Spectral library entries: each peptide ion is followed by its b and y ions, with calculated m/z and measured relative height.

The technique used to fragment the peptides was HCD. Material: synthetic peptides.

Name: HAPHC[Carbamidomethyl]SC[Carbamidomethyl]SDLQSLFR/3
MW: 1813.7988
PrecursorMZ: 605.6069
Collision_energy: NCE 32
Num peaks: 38
175.1190 284 y1+
209.1033 640 b2+
218.1394 12 y3++
222.1111 190 b4++
302.1265 297 b5++
306.1561 46 b3+
322.1874 177 y2+
325.6847 14 y5++
345.6425 223 b6++
382.2267 10 y6++
425.6578 130 b7++
435.2714 149 y3+
443.2150 370 b4+
469.1738 73 b8++
522.3035 750 y4+
526.6873 999 b9++
563.2715 12 y9++
583.2293 123 b10++
603.2456 73 b5+
647.2586 64 b11++
650.3621 670 y5+
686.8029 14 y11++
690.2776 40 b6+
690.7746 28 b12++
755.3323 174 y12++
763.4461 457 y6+
803.8587 131 y13++
839.3773 36 y14++
850.3083 20 b7+
878.4730 253 y7+
965.5051 335 y8+
1052.3673 124 b9+
1125.5358 197 y9+
1165.4513 53 b10+
1212.5677 203 y10+
1293.5099 9 b11+
1372.5984 90 y11+
1509.6573 9 y12+

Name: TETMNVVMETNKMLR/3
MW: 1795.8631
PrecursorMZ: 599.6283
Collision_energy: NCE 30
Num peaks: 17
175.1190 337 y1+
231.0975 640 b2+
288.2030 55 y2+
332.1452 101 b3+
419.2435 59 y3+
511.7597 287 y8++
547.3384 69 y4+
561.2939 534 y9++
610.8281 215 y10++
661.3814 67 y5+
667.8496 463 y11++
733.3698 464 y12++
762.4291 245 y6+
783.8937 999 y13++
891.4717 350 y7+
1022.5121 685 y8+
1121.5806 497 y9+

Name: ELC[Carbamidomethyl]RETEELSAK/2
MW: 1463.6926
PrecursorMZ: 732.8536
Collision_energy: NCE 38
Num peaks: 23
147.1128 693 y1+
218.1499 478 y2+
243.1339 64 b2+
305.1819 514 y3+
395.1816 9 b6++
403.1646 31 b3+
418.2660 175 y4+
459.7029 47 b7++
524.2242 82 b8++
547.3086 54 y5+
559.2657 89 b4+
624.2823 11 b10++
668.3323 223 y11++
688.3083 56 b5+
777.3989 25 y7+
789.3560 90 b6+
906.4415 37 y8+
918.3986 459 b7+
1047.4412 999 b8+
1160.5253 198 b9+
1222.5732 25 y10+
1247.5573 160 b10+
1318.5944 94 b11+

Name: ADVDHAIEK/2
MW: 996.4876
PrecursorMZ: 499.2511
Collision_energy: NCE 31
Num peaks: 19
147.1128 697 y1+
187.0713 536 b2+
276.1554 340 y2+
286.1397 90 b3+
299.1714 207 y5++
356.6848 264 y6++
389.2395 208 y3+
401.1667 76 b4+
406.2191 981 y7++
460.2766 397 y4+
463.7325 878 y8++
538.2256 353 b5+
597.3355 673 y5+
609.2627 714 b6+
712.3624 999 y6+
722.3468 423 b7+
811.4308 488 y7+
851.3893 331 b8+
926.4578 218 y8+

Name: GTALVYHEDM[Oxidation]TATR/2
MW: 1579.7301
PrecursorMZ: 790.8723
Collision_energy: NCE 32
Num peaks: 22
159.0764 50 b2+
175.1190 134 y1+
230.1135 559 b3+
276.1666 56 y2+
343.1976 699 b4+
347.2037 89 y3+
442.2660 256 b5+
448.2514 62 y4+
488.7113 464 y8++
570.2429 339 y9++
595.2868 227 y5+
619.7772 142 y10++
676.3192 132 y11++
710.3138 236 y6+
711.8377 110 y12++
742.3882 128 b7+
762.3616 77 y13++
839.3564 537 y7+
871.4308 81 b8+
976.4153 805 y8+
1139.4786 999 y9+
1238.5470 323 y10+

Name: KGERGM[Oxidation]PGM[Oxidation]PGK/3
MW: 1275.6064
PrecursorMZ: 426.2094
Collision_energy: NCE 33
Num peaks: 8
147.1128 383 y1+
204.1343 309 y2+
301.1870 999 y3+
301.6520 114 y6++
415.2029 409 b8++
488.7206 298 b9++
574.7630 724 y11++
602.2966 206 y6+

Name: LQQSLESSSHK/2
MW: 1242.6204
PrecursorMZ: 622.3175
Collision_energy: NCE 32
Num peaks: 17
147.1128 129 y1+
242.1499 826 b2+
284.1717 147 y2+
370.2085 150 b3+
371.2037 97 y3+
437.7169 14 y8++
457.2405 47 b4+
458.2358 115 y4+
501.7462 85 y9++
545.2678 476 y5+
565.7755 67 y10++
674.3104 380 y6+
787.3945 291 y7+
874.4265 835 y8+
1002.4850 999 y9+
1097.5222 19 b10+
1130.5437 22 y10+

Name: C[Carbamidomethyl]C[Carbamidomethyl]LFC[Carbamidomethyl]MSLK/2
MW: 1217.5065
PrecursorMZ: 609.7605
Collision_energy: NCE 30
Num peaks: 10
147.1128 689 y1+
260.1969 162 y2+
321.0686 534 b2+
347.2289 170 y3+
434.1526 326 b3+
478.2694 105 y4+
638.3000 407 y5+
785.3685 999 y6+
898.4525 967 y7+
1058.4832 121 y8+

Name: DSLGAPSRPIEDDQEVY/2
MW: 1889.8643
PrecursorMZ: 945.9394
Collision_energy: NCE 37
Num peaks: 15
182.0812 757 y1+
203.0663 575 b2+
281.1496 452 y2+
316.1503 271 b3+
373.1718 999 b4+
444.2089 416 b5+
619.8042 31 b12++
784.3948 441 b8+
805.8683 42 b15++
994.5316 210 b10+
1123.5742 400 b11+
1238.6012 552 b12+
1353.6281 450 b13+
1447.6699 190 y12+
1481.6866 59 b14+

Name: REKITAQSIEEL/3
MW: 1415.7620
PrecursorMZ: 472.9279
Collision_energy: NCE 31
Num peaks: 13
132.1019 999 y1+
261.1445 87 y2+
414.2403 167 b7++
414.2459 167 b3+
457.7563 258 b8++
514.2984 139 b9++
527.3300 111 b4+
578.8196 163 b10++
628.3777 156 b5+
699.4148 111 b6+
718.3618 96 y6+
827.4734 201 b7+
914.5054 185 b8+